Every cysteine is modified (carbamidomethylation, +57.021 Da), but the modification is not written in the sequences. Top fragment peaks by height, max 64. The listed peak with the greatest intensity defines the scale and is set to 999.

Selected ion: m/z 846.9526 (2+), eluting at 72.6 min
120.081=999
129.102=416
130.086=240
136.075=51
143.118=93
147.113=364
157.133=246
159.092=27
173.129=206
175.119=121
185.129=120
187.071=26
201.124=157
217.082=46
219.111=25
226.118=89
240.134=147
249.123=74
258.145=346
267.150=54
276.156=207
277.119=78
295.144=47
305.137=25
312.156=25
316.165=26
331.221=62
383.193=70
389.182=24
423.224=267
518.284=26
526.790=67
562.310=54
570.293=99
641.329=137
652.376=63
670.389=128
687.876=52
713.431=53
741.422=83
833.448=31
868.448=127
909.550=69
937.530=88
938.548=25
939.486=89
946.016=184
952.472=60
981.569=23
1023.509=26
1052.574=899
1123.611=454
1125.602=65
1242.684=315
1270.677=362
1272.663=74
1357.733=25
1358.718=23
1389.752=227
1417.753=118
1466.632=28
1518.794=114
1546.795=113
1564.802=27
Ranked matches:
#1 ALSELRAPVDAFFEK (0.99)
Mods: none
Explained intensity: 82%
Observed mass: 1691.891 Da
Order not shown by the fragments: A1-L2, S3-R6, P8-D10
What each peak is: imm F at 120.081 | y1-H2O+ at 129.102 | y1-NH3+ at 130.086 | y1+ at 147.113 | a2+ at 157.133 | internal LS-CO at 173.129 | b2+ at 185.129 | internal DA at 187.071 | internal LS at 201.124 | internal SE at 217.082 | internal AF at 219.111 | internal FE-CO at 249.123 | y2-H2O+ at 258.145 | internal FF-CO at 267.150 | y2+ at 276.156 | internal FE at 277.119 | internal FF at 295.144 | internal PVD at 312.156 | b4-H2O+ at 383.193 | y3+ at 423.224 | b10++ at 526.790 | b11++ at 562.310 | y4+ at 570.293 | y5+ at 641.329 | b6-H2O+ at 652.376 | b6+ at 670.389 | a7+ at 713.431 | b7+ at 741.422 | y8+ at 952.472 | y9+ at 1023.509 | b10+ at 1052.574 | b11+ at 1123.611 | a12+ at 1242.684 | b12+ at 1270.677 | a13+ at 1389.752 | b13+ at 1417.753 | a14+ at 1518.794 | b14+ at 1546.795

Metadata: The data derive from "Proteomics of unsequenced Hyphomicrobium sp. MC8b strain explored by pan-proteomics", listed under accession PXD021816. Biological source: Hyphomicrobium sp. MC8b. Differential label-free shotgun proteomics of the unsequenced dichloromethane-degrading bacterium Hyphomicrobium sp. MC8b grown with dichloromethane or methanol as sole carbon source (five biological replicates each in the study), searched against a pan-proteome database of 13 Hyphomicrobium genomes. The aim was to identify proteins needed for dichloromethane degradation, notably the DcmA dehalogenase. Conditions of this sample: strain: MC8b; material: cells; medium: mineral minimal medium; time: exponential phase; genome: PRJEB40967. Digestion: trypsin. The instrument was Q Exactive HF.